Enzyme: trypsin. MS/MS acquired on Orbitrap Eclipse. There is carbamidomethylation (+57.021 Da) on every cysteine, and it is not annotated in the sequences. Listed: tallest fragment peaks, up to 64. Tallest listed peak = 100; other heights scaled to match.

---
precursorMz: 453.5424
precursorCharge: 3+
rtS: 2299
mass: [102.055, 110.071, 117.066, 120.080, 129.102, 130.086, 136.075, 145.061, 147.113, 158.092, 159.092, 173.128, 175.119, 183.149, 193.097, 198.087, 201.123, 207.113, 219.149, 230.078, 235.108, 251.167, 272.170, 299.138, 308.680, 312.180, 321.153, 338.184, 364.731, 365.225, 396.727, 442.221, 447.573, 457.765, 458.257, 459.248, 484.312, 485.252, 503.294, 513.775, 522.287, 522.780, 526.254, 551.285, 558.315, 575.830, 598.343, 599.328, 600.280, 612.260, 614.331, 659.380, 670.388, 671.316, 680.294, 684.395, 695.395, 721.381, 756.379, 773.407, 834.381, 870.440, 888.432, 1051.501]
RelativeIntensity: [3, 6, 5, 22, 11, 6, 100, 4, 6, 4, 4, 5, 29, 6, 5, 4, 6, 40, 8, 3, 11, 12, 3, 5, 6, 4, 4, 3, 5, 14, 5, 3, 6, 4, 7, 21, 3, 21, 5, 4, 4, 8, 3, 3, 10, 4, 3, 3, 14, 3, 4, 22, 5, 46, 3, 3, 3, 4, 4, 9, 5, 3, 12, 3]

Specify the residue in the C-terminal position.
Arginine, R.

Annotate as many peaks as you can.
- y1, 175.119
- y2, 312.180
- y3, 459.248
- y4, 558.315
- y6, 773.407
- y7, 888.432
- y8, 1051.501
- y8++, 526.254
- b2, 145.061
- y1-NH3, 158.092
- y3-NH3, 442.221
- y6-NH3, 756.379
- a2, 117.066
- internal TVFH, 485.252
- imm H, 110.071
- imm F, 120.080
- imm Y, 136.075

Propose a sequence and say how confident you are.
  SGYYDNTVFHR (0.99)

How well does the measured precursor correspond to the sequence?
theoretical_mz=453.5423; error=+0.2 ppm.